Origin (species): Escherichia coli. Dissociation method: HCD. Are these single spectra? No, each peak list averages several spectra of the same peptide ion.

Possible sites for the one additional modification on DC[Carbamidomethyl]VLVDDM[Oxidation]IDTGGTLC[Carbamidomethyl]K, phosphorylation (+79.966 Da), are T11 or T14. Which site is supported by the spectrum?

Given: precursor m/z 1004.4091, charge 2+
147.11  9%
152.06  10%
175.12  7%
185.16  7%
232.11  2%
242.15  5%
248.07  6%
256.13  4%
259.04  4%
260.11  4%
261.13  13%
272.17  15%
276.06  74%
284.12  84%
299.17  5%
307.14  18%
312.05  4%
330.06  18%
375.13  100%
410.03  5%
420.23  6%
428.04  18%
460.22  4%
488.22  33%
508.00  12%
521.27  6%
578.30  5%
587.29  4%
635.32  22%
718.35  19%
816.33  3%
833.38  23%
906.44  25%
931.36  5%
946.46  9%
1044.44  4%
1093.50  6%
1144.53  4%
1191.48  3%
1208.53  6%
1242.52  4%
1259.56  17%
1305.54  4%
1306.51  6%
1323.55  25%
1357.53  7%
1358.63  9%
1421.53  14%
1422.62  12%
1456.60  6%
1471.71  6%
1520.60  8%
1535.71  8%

The modification is on T11: DC[Carbamidomethyl]VLVDDM[Oxidation]IDT[Phospho]GGTLC[Carbamidomethyl]K. y4+ at 521.27, y5+ at 578.30 and y6+ at 635.32 can be explained by T11 but not by T14.

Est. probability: 0.99
Peak annotations: 147.11 -> y1+, 232.11 -> int(C[Carbamidomethyl]V-CO), 248.07 -> a2+, 260.11 -> int(C[Carbamidomethyl]V), 261.13 -> int(M[Oxidation]I), 276.06 -> b2+, 307.14 -> y2+, 375.13 -> b3+, 420.23 -> y3+, 460.22 -> a4+, 488.22 -> b4+, 521.27 -> y4+, 578.30 -> y5+, 587.29 -> b5+, 635.32 -> y6+, 718.35 -> y7-H3PO4+, 816.33 -> y7+, 833.38 -> y8-H3PO4+, 931.36 -> y8+, 946.46 -> y9-H3PO4+, 1044.44 -> y9+, 1093.50 -> y10-H3PO4+, 1191.48 -> y10+, 1208.53 -> y11-H3PO4+, 1306.51 -> y11+, 1323.55 -> y12-H3PO4+, 1357.53 -> y12-CH4SO+, 1421.53 -> y12+, 1422.62 -> y13-H3PO4+, 1456.60 -> y13-CH4SO+, 1520.60 -> y13+, 1535.71 -> y14-H3PO4+